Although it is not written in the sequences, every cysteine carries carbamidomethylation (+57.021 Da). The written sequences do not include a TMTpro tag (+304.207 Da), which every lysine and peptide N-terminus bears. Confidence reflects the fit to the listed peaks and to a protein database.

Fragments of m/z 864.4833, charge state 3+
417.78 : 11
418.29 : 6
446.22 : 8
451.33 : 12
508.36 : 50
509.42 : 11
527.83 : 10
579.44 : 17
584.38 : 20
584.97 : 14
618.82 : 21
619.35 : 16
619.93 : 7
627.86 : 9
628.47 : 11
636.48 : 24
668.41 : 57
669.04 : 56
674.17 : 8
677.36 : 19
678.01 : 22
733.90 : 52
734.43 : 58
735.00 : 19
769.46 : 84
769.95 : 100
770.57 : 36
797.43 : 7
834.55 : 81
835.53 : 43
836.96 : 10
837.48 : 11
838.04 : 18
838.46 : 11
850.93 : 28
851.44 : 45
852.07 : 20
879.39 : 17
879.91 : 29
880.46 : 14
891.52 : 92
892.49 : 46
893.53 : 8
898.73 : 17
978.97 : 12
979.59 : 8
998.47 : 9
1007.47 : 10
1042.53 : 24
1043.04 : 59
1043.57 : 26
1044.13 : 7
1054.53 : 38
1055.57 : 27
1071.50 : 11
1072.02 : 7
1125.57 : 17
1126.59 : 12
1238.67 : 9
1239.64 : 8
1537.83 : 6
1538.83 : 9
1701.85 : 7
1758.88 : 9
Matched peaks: 451.33 is y_1 +K, 508.36 is y_2 +G, 579.44 is y_3 +A, 636.48 is y_4 +G, 834.55 is y_6 +PT, 417.78 is y_6^2, 891.52 is y_7 +G, 446.22 is y_7^2, 1054.53 is y_8 +Y, 527.83 is y_8^2, 1125.57 is y_9 +A, 1238.67 is y_10 +L, 668.41 is b_3 +HLL, 797.43 is b_4 +E, 584.38 is b_8^2, 627.86 is b_9^2 +S, 677.36 is b_10^2 +V, 733.90 is b_11^2 +L, 1537.83 is b_12 +A, 769.46 is b_12^2, 851.44 is b_13^2 +Y, 879.91 is b_14^2 +G, 978.97 is b_16^2 +PT, 1007.47 is b_17^2 +G, 1043.04 is b_18^2 +A, 1071.50 is b_19^2 +G, 619.35 is y_4-17, 509.42 is y_2 iso1, 835.53 is y_6 iso1, 892.49 is y_7 iso1, 1055.57 is y_8 iso1, 1126.59 is y_9 iso1, 1239.64 is y_10 iso1
Matches:
- HLLEGQNASVLAYGPTGAGK (0.99)
PTMs: only the fixed ones | Explained intensity: 61% | Backbone bonds with an ion: 13 of 19 | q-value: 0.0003 | Taxon: Homo sapiens | Observed mass: 2590.428 Da | Residues the ladder does not order: H1-L3, G5-A8, P15-T16

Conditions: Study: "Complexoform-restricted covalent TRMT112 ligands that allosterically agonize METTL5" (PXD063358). The analysed material came from Homo sapiens. Experimental condition: strain: Ramos; material: cells; extract: streptavidin enrichment of probe-labelled proteins (protein-directed ABPP); method: TMT multiplex, MS3, Orbitrap; multiplexed conditions: DMSO or competitors FWG-1A, FWG-1B, FWG-2A, FWG-2B (50 µM, 3 h) followed by alkyne probes FWG-3A, FWG-3B, FWG-4A, FWG-4B (10 µM, 1 h); fraction: 09. The sample was digested using trypsin. Peptides were fragmented with CID. Expect fragment mass errors of up to 0.5 m/z.